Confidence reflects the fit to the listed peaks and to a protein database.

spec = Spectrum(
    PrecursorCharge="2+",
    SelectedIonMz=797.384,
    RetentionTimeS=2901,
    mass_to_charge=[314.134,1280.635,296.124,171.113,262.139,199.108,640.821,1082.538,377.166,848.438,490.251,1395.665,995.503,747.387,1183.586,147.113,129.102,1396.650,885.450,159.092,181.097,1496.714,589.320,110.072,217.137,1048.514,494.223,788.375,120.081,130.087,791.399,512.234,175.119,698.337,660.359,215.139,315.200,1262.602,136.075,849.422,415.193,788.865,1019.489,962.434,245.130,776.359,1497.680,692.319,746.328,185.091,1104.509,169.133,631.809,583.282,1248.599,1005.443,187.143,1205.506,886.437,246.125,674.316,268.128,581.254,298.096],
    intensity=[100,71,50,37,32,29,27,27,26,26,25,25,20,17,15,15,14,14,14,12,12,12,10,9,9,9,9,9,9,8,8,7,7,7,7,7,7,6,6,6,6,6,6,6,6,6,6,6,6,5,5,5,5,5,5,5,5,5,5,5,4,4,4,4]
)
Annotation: y1 +K (147.113); y2 +D (262.139); y3 +D (377.166); y4 +I (490.251); y5 +V (589.320); y6 +A (660.359); y7 +S (747.387); y8 +T (848.438); y9 +F (995.503); y10 +S (1082.538); y11 +T (1183.586); y12 +P (1280.635); y12++ (640.821); y13 +D (1395.665); y13++ (698.337); y14 +T (1496.714); b2 +PT (199.108); b3 +D (314.134); b5 +PT (512.234); b7 +SF (746.328); b10 +TSA (1005.443); y1-H2O (129.102); y1-NH3 (130.087); b2-H2O (181.097); b3-H2O (296.124); b5-H2O (494.223); b6-H2O (581.254); a2 (171.113); parent-H2O++ (788.375); parent-NH3++ (788.865); imm F (120.081)
ID: PTDPTSFTSAVIDDK (prob. 99%)
Modifications: none
Monoisotopic mass: 1592.7570 Da
Matched intensity: 75%
Protein match: Multifunctional fusion protein (PSYICH_LOCUS15693, A0A9P0GGQ2)
Organism: Psylliodes chrysocephalus

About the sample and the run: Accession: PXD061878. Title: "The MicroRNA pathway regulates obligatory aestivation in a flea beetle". Origin (species): Psylliodes chrysocephalus. Sample conditions: material: whole body, adult females (pool of 4). The digesting enzyme was trypsin. The instrument was Q Exactive, and the fragmentation method was HCD.